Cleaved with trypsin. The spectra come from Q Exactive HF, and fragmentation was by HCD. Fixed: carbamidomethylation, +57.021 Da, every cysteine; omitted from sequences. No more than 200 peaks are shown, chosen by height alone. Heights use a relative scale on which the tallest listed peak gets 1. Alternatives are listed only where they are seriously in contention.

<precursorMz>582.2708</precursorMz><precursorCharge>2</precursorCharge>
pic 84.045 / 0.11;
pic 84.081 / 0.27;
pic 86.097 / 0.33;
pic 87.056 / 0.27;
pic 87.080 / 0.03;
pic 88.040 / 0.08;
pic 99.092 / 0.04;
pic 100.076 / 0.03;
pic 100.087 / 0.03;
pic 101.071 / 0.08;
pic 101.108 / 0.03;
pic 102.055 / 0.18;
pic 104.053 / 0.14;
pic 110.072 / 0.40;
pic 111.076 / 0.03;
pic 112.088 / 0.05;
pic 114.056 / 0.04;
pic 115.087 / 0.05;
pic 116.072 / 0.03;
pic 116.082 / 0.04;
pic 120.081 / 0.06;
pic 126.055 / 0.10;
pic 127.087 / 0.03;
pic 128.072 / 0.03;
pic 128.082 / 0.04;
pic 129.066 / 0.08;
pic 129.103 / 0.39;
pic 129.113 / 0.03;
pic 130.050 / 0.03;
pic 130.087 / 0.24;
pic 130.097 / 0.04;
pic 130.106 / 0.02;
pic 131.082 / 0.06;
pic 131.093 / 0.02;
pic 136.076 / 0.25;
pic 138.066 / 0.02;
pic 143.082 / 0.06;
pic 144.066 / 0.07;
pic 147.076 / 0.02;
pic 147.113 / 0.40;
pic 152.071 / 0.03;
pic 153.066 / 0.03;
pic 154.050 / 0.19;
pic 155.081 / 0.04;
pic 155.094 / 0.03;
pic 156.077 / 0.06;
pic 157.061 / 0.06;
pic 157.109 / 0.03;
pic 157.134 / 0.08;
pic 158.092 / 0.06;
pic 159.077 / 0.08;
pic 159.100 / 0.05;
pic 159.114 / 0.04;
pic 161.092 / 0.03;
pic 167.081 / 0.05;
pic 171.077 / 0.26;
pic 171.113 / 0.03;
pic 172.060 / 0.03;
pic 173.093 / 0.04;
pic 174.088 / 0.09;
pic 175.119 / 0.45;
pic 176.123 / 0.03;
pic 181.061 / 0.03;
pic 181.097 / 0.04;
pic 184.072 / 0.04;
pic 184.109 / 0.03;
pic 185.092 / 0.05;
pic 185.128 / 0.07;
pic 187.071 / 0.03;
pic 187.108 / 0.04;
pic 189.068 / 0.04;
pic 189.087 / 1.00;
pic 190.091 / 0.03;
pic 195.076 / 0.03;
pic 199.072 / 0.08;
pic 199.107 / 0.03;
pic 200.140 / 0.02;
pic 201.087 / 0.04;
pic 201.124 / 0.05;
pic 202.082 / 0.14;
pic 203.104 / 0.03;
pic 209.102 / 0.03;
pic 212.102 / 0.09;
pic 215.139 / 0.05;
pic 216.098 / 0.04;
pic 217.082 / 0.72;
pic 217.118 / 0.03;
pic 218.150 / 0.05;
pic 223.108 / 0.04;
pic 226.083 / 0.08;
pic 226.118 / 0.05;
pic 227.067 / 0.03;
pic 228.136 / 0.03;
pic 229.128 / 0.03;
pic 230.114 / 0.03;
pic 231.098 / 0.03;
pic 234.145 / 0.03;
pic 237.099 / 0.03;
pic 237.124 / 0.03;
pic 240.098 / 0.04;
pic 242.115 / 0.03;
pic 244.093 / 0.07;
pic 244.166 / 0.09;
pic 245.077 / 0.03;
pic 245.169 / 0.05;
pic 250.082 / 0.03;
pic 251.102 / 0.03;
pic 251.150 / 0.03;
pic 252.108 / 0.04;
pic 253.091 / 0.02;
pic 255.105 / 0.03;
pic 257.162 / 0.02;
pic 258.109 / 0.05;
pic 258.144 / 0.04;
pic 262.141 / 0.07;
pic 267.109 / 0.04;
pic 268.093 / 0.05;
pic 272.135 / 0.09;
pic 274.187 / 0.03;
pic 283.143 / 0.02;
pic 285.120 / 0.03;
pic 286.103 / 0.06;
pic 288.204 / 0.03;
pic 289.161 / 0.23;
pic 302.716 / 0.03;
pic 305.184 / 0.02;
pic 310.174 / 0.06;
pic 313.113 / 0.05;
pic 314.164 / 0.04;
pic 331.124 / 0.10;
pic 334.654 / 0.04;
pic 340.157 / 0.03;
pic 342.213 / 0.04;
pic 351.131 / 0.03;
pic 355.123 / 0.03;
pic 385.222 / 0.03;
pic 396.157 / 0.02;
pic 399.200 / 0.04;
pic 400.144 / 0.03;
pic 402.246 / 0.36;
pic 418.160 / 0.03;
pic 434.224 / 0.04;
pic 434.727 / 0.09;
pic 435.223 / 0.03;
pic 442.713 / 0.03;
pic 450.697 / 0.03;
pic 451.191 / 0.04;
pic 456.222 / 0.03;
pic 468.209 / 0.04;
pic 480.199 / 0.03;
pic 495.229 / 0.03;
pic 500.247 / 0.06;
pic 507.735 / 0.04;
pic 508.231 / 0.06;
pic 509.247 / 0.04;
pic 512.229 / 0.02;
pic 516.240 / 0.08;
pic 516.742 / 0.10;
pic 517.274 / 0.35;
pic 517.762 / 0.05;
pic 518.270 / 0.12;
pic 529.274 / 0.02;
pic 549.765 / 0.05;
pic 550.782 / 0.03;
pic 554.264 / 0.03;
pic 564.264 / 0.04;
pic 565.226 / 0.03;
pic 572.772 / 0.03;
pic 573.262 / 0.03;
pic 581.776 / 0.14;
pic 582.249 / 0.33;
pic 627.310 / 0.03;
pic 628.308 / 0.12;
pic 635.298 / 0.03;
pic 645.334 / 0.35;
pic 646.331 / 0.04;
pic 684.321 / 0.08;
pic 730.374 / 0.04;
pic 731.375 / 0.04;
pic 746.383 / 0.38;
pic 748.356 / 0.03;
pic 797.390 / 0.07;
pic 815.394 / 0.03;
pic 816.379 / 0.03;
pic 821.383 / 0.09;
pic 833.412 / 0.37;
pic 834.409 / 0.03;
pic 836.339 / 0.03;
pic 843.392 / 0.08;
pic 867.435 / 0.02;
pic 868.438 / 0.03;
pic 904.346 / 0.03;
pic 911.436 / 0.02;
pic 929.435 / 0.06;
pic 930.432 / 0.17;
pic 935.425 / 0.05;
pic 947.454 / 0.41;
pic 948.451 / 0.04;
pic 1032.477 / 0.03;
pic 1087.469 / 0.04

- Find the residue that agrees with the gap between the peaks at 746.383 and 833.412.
  The gap is 87.029, which matches serine (S), residue mass 87.032.

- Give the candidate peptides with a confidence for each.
  SENSTQDINR [near certain, 99%]

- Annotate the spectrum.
    175.119 y1
  289.161 y2
  402.246 y3
  517.274 y4
  645.334 y5
  746.383 y6
  833.412 y7
  947.454 y8
  217.082 b2
  331.124 b3
  418.160 b4
  157.109 y1-H2O
  158.092 y1-NH3
  272.135 y2-NH3
  385.222 y3-NH3
  500.247 y4-NH3
  628.308 y5-NH3
  314.164 y5-H2O^2+
  815.394 y7-H2O
  816.379 y7-NH3
  929.435 y8-H2O
  930.432 y8-NH3
  199.072 b2-H2O
  313.113 b3-H2O
  400.144 b4-H2O
  189.087 a2
  573.262 prec-H2O^2+
  174.088 NS-CO internal
  184.072 NS-H2O internal
  200.140 IN-CO internal
  202.082 NS internal
  212.102 TQ-H2O internal
  216.098 EN-CO internal
  226.083 EN-H2O internal
  228.136 IN internal
  230.114 TQ internal
  244.093 EN internal
  84.045 immonium E-H2O
  86.097 immonium L/I
  87.056 immonium N
  88.040 immonium D
  101.071 immonium Q
  102.055 immonium E
  112.088 immonium R-NH3
  129.113 immonium R
  176.123 y1 13C
  190.091 a2 13C
  834.409 y7 13C
  948.451 y8 13C

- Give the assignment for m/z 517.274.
  The m/z 517.274 peak is y4, meaning the last 4 residues (DINR), charge 1+.

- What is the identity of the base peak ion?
  The peak at m/z 189.087 belongs to a2, i.e. the first 2 residues (SE), charge 1+, minus CO.

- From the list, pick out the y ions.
  y1, y2, y3, y4, y5, y6, y7 and y8.

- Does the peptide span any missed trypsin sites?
  No.